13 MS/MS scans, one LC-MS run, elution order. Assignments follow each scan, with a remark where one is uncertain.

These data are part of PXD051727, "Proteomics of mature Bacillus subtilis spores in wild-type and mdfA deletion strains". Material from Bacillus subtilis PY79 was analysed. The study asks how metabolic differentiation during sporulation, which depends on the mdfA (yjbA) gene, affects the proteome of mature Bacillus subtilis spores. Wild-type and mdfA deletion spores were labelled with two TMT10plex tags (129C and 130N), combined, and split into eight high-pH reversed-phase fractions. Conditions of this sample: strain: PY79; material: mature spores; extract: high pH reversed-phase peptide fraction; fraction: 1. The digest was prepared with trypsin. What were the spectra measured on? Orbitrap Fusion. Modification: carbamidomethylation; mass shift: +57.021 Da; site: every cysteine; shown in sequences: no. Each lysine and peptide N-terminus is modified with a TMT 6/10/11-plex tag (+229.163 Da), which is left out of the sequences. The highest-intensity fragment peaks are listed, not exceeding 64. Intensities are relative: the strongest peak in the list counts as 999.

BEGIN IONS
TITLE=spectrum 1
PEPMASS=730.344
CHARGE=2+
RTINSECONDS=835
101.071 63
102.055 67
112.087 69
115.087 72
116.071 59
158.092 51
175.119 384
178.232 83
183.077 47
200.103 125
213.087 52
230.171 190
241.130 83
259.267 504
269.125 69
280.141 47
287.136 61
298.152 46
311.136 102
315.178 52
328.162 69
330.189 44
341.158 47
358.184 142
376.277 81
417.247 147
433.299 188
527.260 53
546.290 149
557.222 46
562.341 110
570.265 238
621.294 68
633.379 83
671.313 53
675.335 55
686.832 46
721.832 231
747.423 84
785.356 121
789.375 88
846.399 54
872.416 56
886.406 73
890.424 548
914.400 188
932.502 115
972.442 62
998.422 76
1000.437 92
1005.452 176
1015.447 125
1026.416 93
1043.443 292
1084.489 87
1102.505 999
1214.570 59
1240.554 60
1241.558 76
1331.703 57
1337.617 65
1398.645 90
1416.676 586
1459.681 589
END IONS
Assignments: no assignments
Best hit: unassigned

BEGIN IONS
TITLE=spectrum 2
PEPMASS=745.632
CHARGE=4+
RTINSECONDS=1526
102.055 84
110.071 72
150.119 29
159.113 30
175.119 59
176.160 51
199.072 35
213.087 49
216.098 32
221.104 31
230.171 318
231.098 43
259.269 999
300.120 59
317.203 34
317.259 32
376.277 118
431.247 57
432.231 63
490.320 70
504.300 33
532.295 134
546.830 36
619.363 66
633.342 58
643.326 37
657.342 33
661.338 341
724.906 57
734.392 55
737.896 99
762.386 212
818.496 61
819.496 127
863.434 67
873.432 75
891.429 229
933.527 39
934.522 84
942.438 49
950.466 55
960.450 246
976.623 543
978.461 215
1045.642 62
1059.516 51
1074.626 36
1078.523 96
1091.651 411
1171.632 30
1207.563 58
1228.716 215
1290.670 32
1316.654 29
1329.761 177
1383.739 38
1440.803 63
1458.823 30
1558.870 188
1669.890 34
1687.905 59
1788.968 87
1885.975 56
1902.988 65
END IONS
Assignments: no assignments
Best hit: unknown
Seems to contain ions of: SNTETESVNTETQTHNKENK (4+, m/z 745.38): y1 376.277, b2 431.247, y2 490.320, b3 532.295, y3 619.363, b4 661.338, b5 762.386, b6 891.429, y4 976.623, b7 978.461

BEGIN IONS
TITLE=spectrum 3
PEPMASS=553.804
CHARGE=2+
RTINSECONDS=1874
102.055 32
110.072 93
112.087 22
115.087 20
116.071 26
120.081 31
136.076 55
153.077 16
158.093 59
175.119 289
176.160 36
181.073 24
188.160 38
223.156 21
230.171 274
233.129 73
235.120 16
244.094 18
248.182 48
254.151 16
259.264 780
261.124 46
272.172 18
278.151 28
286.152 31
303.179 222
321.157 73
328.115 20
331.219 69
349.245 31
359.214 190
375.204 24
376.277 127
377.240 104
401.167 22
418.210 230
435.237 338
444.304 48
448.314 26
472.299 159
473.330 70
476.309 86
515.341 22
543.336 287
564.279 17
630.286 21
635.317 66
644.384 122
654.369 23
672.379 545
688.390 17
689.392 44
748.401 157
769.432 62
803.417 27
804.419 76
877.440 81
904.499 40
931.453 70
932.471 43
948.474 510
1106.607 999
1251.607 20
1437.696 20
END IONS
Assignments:
ion	m/z
immonium E	102.055
immonium R-NH3	112.087
immonium Y	136.076
y1-NH3	158.093
y1	175.119
cleaved tag	230.171
y2	272.172
a1	331.219
b1	359.214
a2	444.304
b2	472.299
y5	635.317
y6	748.401
prec	1106.607
Best hit: ELYEAPR - 40%

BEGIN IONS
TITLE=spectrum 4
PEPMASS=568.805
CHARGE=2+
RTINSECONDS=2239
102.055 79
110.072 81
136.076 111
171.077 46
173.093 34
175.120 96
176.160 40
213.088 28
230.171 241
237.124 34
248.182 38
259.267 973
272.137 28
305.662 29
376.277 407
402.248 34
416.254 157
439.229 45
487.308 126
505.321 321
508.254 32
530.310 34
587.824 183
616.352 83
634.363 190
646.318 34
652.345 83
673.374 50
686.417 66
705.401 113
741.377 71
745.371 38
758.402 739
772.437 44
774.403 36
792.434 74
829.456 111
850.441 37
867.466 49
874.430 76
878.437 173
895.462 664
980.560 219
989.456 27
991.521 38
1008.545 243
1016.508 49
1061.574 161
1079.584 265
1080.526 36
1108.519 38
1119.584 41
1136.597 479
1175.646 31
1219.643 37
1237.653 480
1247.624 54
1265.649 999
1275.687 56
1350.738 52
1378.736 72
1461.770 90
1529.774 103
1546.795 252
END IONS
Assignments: no assignments
Best hit: unassigned

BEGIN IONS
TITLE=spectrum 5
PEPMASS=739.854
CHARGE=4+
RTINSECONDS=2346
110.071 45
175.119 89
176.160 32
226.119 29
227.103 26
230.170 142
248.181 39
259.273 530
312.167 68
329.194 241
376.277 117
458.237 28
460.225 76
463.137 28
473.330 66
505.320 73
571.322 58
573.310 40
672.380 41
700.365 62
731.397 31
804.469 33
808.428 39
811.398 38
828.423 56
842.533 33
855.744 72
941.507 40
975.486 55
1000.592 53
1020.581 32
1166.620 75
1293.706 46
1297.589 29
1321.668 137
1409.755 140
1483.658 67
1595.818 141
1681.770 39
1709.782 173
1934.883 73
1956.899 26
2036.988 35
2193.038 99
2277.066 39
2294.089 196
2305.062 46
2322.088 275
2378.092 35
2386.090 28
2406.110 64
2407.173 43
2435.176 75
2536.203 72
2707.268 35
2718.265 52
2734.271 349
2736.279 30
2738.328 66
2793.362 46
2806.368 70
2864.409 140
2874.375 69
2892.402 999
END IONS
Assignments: no assignments
Best hit: none found

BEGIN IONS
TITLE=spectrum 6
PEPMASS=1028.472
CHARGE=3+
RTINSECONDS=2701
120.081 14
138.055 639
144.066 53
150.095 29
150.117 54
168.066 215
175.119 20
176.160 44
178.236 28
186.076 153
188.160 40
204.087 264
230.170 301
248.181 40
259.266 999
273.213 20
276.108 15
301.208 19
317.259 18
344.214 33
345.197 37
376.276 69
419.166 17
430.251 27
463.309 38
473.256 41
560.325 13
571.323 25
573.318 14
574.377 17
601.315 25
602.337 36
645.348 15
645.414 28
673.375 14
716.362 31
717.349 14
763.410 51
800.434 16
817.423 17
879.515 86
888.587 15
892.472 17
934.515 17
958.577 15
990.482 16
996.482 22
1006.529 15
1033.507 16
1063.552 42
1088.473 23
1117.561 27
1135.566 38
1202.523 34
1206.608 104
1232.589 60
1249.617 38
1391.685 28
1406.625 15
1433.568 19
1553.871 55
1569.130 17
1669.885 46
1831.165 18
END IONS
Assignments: no assignments
Best hit: unidentified

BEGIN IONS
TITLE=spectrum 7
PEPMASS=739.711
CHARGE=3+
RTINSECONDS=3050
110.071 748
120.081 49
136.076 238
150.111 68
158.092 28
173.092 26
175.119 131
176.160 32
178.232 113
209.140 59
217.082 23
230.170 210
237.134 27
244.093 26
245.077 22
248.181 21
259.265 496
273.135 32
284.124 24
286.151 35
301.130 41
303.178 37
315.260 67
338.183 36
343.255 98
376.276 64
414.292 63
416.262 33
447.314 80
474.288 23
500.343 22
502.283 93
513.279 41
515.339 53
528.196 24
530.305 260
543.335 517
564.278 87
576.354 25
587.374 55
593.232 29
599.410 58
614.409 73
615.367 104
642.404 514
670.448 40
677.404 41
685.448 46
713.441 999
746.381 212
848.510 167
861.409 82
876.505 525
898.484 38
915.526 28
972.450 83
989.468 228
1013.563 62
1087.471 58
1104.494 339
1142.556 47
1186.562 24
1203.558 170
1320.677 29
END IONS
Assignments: no assignments
Best hit: unknown
Seems to contain ions of: IAEVAYHVNQDTDNIGAR (3+, m/z 739.05): y1 175.119, y3 303.178, b2 414.292, y4 416.262, y5 530.305, b3 543.335, b4 642.404, b5 713.441, y7 746.381, y8 861.409, b6 876.505, y9 989.468, b7 1013.563

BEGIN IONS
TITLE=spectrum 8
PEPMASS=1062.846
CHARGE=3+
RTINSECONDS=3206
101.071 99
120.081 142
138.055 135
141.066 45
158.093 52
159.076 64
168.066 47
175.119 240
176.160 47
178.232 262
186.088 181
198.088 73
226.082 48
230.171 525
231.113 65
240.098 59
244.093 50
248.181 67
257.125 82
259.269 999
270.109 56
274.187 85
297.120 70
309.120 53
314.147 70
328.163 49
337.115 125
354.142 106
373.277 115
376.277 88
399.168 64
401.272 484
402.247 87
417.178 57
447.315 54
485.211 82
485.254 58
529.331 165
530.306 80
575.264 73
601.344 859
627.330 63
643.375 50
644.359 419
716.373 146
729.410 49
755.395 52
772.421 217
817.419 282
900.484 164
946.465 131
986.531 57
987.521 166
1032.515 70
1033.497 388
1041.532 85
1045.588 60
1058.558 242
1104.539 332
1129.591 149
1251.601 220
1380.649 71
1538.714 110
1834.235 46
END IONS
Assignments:
ion	m/z
immonium Q	101.071
immonium F	120.081
y1-NH3	158.093
y1	175.119
cleaved tag	230.171
y2	274.187
QGQ internal	314.147
AQQ internal	328.163
y3	402.247
y4	530.306
y5	601.344
y6	716.373
y7	817.419
y8	946.465
y9	1033.497
b8	1129.591
Best hit: RQNQQSASGQGQYGTEFGSETDAQQVR - 85%
Calculated mass: 3185.4925 Da
Protein match: Small, acid-soluble spore protein gamma-type (sspE, B1NAM2)

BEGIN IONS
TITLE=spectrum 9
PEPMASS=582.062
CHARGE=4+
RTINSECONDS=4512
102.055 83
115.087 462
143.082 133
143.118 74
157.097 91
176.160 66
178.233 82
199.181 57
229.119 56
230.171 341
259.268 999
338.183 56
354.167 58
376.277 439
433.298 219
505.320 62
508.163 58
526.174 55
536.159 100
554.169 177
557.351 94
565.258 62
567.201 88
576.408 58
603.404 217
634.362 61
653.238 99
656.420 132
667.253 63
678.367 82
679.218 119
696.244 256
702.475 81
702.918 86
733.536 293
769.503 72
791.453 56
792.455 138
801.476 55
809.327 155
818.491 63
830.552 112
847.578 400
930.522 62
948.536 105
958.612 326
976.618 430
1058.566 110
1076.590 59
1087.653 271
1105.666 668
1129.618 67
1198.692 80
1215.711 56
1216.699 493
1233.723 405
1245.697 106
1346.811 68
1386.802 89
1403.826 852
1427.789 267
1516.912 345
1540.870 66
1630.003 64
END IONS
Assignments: no assignments
Best hit: no reliable match

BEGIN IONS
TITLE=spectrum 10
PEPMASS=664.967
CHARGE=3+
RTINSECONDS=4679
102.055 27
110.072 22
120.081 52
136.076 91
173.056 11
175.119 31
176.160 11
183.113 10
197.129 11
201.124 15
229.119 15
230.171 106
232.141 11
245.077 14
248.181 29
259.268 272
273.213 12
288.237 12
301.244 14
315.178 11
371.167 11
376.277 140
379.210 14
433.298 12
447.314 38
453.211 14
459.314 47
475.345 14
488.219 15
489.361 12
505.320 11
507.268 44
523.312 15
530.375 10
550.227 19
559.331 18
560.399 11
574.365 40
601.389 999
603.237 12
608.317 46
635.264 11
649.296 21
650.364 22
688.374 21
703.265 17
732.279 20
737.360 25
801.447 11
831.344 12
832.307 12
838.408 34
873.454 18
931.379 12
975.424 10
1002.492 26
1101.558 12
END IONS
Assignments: no assignments
Best hit: unknown

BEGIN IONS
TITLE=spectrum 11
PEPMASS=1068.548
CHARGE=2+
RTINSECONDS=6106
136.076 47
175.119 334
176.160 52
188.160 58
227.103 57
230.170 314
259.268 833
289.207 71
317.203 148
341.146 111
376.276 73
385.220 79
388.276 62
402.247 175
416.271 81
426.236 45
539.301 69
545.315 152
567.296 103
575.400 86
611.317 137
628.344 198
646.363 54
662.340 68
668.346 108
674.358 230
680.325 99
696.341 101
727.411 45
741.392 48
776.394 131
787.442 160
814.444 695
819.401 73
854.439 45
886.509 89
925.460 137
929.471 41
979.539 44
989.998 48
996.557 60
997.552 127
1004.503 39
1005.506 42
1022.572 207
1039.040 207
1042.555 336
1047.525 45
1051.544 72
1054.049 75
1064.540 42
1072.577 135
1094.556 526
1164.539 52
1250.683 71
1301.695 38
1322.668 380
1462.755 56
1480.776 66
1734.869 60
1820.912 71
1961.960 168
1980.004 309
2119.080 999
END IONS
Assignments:
ion	m/z
y1	175.119
cleaved tag	230.170
a1	289.207
b1	317.203
PEN internal	341.146
y3-NH3	385.220
a2	388.276
y3	402.247
b2	416.271
b3	545.315
y5-NH3	611.317
y5	628.344
a4	646.363
b4	674.358
y6	727.411
b5	787.442
b6	886.509
b8-H2O	996.557
b16	1961.960
Best hit: SVEELVAGLDS[Phospho]VPENIR - 90%
Calculated mass: 2135.0714 Da
Protein match: Superoxide dismutase (sodA, U5LXE7)

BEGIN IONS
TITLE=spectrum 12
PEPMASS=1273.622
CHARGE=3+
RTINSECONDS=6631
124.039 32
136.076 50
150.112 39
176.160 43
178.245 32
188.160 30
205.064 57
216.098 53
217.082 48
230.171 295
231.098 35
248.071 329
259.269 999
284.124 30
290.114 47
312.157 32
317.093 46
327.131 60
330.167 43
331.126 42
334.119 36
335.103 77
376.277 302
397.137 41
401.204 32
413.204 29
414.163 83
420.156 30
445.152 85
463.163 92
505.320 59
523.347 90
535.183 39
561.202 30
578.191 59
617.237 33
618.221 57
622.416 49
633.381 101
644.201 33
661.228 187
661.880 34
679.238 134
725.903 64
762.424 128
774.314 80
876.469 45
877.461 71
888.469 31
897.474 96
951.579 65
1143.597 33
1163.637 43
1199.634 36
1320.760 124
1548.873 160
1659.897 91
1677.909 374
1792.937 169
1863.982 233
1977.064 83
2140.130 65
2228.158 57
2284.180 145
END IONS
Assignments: no assignments
Best hit: no peptide assigned

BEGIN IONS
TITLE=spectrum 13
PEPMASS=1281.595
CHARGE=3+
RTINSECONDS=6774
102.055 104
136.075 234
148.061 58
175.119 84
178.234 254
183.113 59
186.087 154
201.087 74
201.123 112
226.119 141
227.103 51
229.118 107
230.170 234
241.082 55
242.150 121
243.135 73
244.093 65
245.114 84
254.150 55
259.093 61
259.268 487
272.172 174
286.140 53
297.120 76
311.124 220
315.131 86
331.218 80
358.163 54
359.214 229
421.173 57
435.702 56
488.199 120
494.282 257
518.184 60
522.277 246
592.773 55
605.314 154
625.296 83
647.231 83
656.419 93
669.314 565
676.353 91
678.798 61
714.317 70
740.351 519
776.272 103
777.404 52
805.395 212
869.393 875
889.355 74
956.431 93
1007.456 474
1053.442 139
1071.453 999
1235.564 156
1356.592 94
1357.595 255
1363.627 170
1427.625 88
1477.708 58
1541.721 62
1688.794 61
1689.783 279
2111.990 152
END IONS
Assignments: no assignments
Best hit: not identified